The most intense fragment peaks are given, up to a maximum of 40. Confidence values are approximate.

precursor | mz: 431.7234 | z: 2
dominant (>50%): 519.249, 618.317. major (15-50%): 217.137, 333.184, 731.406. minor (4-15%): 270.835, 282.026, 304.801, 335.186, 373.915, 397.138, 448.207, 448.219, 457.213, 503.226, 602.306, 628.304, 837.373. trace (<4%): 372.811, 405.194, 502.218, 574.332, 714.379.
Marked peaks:
mz,ion
217.137,a2
333.184,y3
448.219,y4
502.218,y5-NH3
519.249,y5
618.317,y6
714.379,y7-NH3
731.406,y7
Potential peptides: {"MLVADTGR": "99%"}
Modified residues: none
Elemental formula: C35H63N11O12S
Calculated monoisotopic mass: 861.4378 Da
Mass error: -6.5 ppm
Intensity explained: 75%
Backbone bonds with an ion: 5 of 7
Organism: Caulobacter vibrioides

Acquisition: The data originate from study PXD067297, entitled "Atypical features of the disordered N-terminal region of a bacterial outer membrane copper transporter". The sample was prepared from Caulobacter vibrioides NA1000. The peptides result from digestion with trypsin. The mass spectrometer was timsTOF Pro.